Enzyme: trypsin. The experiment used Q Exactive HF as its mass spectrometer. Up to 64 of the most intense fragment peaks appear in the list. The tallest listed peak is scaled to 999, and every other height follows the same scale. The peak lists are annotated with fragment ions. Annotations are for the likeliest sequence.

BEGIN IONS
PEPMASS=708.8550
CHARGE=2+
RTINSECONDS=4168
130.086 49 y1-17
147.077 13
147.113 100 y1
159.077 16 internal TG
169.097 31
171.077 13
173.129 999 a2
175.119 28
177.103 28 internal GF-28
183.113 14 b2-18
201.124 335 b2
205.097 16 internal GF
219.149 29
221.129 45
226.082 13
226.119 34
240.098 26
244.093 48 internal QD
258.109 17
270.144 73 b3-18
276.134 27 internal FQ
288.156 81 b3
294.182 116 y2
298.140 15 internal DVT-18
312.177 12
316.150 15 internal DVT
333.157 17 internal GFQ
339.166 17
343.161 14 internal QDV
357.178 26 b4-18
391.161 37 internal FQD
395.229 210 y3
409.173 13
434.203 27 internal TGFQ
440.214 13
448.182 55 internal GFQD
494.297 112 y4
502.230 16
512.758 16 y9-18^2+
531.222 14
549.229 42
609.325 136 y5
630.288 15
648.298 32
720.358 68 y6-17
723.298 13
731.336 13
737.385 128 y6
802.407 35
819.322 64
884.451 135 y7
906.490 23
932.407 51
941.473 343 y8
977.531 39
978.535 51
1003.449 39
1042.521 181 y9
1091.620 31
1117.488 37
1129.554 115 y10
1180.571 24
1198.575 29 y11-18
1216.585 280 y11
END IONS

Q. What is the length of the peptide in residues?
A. It has 13 residues.

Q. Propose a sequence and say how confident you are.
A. SLSSTGFQDVTFK
Assignment confidence: 99%

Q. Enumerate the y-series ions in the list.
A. y1, y2, y3, y4, y5, y6, y7, y8, y9, y10 and y11.

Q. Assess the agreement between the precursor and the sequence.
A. Calculated m/z: 708.8539; error: +1.5 ppm.